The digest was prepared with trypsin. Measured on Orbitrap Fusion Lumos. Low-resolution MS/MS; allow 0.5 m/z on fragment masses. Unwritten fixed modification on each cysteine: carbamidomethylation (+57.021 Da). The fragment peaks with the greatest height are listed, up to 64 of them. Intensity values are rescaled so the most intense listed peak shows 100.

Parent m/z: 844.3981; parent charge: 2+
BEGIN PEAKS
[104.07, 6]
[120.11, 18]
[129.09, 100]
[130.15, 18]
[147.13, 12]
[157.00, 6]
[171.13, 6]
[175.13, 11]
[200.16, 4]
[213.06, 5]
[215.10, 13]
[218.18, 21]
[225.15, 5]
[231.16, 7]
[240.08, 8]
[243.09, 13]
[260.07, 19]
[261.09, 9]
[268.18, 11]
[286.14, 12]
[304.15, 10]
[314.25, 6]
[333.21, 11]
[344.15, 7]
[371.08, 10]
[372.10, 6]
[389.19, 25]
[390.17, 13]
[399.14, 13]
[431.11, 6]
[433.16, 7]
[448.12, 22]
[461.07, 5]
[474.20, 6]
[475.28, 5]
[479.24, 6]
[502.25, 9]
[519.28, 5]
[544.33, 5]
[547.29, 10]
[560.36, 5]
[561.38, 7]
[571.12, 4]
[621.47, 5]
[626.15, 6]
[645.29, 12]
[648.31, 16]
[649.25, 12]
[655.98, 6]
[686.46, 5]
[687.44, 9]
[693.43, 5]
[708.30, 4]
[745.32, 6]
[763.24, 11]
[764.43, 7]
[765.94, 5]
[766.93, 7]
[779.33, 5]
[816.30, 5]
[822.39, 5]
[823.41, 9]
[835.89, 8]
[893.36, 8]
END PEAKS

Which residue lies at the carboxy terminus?
Lysine (K)

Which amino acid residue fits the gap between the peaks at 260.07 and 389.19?
Observed difference: 129.12. Matching residue: glutamate (E). Residue mass: 129.04.

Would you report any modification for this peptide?
Negative.

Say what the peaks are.
120.11,immonium F
129.09,y(1)-H2O
147.13,y(1)
200.16,y(2)-H2O
218.18,y(2)
243.09,b(2)-NH3
260.07,b(2)
333.21,y(3)
371.08,b(3)-H2O
389.19,b(3)
431.11,y(4)-NH3
448.12,y(4)
474.20,a(4)
502.25,b(4)
544.33,y(5)-NH3
561.38,y(5)
648.31,y(6)
745.32,y(7)-H2O
763.24,y(7)
764.43,y(7) 13C
779.33,b(6)-NH3

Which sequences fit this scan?
1. MKELFFEDSIDDAK	99%

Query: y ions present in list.
y1, y2, y3, y4, y5, y6 and y7.

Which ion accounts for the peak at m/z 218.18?
That peak, m/z 218.18, is y(2): the last 2 residues (AK), charge 1+.

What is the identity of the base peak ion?
m/z 129.09 represents y(1)-H2O, namely the last residue (K), charge 1+ after loss of water.